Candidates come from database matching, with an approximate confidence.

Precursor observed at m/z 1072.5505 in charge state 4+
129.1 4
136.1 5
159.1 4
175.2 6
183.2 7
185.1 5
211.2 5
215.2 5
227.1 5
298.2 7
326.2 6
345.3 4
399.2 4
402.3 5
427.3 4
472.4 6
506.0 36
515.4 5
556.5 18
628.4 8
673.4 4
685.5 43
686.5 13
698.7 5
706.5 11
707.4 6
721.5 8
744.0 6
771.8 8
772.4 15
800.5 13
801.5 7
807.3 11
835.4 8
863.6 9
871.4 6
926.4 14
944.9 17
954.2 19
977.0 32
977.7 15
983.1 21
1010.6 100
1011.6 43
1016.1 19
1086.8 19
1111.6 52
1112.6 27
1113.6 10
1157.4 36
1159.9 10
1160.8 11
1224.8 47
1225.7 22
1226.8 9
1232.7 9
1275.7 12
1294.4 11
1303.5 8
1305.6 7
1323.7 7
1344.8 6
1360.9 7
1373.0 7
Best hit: SPS[Phospho]PSVRTQETILQQRPSVFQGTNGTSVITPLDPTAQLR [tentative]; SPSPS[Phospho]VRTQETILQQRPSVFQGTNGTSVITPLDPTAQLR [doubtful]; S[Phospho]PSPSVRTQETILQQRPSVFQGTNGTSVITPLDPTAQLR [doubtful]; SPSPSVRT[Phospho]QETILQQRPSVFQGTNGTSVITPLDPTAQLR [doubtful]
Observed mass: 4286.173 Da
What each peak is (best match): y9 (1010.6), y10 (1111.6), y11 (1224.8), y9 13C (1011.6), y6 (685.5), y9^2 (506.0), y10 13C (1112.6), y11 13C (1225.7), b19^2 (1086.8), y10^2 (556.5), b17-H3PO4^2 or b16^2 (944.9), b25^3 (926.4), y7 (800.5), y6 13C (686.5), b23-H2O^2 (1294.4), b11-H2O (1232.7), b23^2 (1303.5), y7 13C (801.5), y1 (175.2), b2 (185.1), y3-NH3 (399.2)

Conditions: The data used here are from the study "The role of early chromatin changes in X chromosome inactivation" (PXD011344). The sample originates from Mus musculus. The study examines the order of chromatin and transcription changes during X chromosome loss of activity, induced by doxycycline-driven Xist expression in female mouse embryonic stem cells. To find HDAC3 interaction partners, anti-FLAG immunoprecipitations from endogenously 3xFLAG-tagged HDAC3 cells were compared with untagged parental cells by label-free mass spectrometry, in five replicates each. Sample details: strain: TX1072 female embryonic stem cell line or derived clone; material: embryonic stem cell nuclear extract; extract: anti-FLAG immunoprecipitation, on-bead digest. Cleavage enzyme: trypsin. The instrument was Orbitrap Fusion, and the fragmentation method was HCD. MS2 resolution: low (0.5 m/z tolerance).